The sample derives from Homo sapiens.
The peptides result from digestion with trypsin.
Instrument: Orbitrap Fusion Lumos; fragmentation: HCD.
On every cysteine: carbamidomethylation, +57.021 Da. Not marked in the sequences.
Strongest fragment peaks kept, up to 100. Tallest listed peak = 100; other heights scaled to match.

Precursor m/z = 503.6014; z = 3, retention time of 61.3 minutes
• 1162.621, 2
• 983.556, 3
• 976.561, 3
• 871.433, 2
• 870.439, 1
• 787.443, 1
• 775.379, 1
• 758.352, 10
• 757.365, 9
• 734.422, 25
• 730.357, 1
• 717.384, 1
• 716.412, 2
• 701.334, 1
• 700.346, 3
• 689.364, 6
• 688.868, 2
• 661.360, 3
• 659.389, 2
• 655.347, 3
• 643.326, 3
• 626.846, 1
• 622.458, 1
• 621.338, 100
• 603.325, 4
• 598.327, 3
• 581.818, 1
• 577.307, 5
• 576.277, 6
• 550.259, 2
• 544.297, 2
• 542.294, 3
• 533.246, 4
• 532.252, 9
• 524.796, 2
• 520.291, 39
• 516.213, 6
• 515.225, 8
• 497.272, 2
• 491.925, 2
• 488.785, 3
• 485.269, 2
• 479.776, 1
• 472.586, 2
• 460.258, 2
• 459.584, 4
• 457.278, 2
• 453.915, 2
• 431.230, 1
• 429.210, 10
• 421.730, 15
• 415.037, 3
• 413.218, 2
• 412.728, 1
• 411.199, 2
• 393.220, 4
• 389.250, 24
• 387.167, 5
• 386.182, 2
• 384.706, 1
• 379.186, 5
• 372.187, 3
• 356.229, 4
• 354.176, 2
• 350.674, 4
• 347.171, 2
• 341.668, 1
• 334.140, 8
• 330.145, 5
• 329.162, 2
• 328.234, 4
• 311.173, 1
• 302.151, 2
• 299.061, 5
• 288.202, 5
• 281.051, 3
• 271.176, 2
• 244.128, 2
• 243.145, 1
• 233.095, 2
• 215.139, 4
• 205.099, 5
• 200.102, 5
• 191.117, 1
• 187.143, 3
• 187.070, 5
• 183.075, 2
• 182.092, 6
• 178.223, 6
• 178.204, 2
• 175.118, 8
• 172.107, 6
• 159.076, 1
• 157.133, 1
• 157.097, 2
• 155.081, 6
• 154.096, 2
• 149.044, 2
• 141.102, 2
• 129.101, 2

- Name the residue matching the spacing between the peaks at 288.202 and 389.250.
  The gap comes to 101.048. The residue that fits is threonine (T), residue mass 101.048.

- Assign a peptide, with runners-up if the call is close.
  QAFGEK(+114.04)ITMTIR
Chance of being right: 99%

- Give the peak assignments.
  159.076 -> internal GE-28; 172.107 -> a2; 175.118 -> y1; 182.092 -> b2-18; 183.075 -> b2-17; 187.070 -> internal GE; 187.143 -> internal IT-28; 200.102 -> b2; 205.099 -> internal FG; 215.139 -> internal IT; 233.095 -> internal TM; 271.176 -> y2-17; 288.202 -> y2; 311.173 -> y5^2; 328.234 -> internal K(+114.04)I-28; 329.162 -> b3-18; 330.145 -> b3-17; 334.140 -> internal FGE; 347.171 -> b3; 354.176 -> internal EK(+114.04)-18; 356.229 -> internal K(+114.04)I; 372.187 -> internal EK(+114.04); 379.186 -> b6-18^2; 386.182 -> b4-18; 387.167 -> b4-17; 389.250 -> y3; 411.199 -> internal GEK(+114.04)-18; 429.210 -> internal GEK(+114.04); 457.278 -> internal K(+114.04)IT; 479.776 -> y7-18^2; 485.269 -> internal EK(+114.04)I; 488.785 -> y7^2; 515.225 -> b5-18; 516.213 -> b5-17; 520.291 -> y4; 542.294 -> internal GEK(+114.04)I; 544.297 -> y8-18^2; 576.277 -> internal FGEK(+114.04); 581.818 -> y9^2; 603.325 -> y5-18; 621.338 -> y5; 655.347 -> y10^2; 716.412 -> y6-18; 734.422 -> y6; 757.365 -> b6-18; 758.352 -> b6-17; 775.379 -> b6; 870.439 -> b7-18; 871.433 -> b7-17; 976.561 -> y7; 1162.621 -> y9

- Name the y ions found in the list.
  y1, y2, y3, y4, y5, y6, y7, y9 and y10.